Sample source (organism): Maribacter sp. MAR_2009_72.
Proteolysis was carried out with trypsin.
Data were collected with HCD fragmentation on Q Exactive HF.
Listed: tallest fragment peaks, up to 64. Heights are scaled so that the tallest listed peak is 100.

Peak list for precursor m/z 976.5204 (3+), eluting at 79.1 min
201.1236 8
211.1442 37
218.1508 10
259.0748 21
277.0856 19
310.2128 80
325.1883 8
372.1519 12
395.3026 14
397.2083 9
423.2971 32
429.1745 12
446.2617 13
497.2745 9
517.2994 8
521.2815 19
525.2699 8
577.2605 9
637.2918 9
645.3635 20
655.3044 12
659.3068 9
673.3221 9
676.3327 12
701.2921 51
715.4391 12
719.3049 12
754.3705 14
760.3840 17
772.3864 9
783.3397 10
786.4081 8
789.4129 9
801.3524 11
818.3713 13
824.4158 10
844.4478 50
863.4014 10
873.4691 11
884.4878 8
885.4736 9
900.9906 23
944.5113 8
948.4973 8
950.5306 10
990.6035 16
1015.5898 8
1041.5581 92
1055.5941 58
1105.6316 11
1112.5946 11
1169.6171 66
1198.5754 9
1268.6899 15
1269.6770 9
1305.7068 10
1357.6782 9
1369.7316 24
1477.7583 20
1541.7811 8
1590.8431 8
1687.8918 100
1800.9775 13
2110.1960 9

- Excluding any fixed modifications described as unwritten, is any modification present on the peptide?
  Affirmative: oxidation on M2.

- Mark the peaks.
  - y2, 218.1508
- y4, 446.2617
- y7, 715.4391
- y9, 990.6035
- y10, 1105.6316
- y12, 1305.7068
- y14, 1477.7583
- y15, 1590.8431
- y16, 1687.8918
- y16++, 844.4478
- y17, 1800.9775
- y17++, 900.9906
- y18++, 950.5306
- y20, 2110.1960
- y20++, 1055.5941
- b2, 277.0856
- b7, 719.3049
- b8, 818.3713
- y2-NH3, 201.1236
- b2-H2O, 259.0748
- b7-CH4SO, 655.3044
- b7-H2O, 701.2921
- b8-CH4SO, 754.3705
- b8-NH3, 801.3524
- internal PI, 211.1442
- internal VPI, 310.2128
- internal PIVL, 423.2971

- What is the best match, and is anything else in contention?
  1) EM[Oxidation]LGSNAVPIVLPIGDEADFKGIVDLAK 99%

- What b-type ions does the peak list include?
  b2, b7 and b8.

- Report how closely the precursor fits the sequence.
  +1.1 ppm, based on a calculated m/z of 976.5193.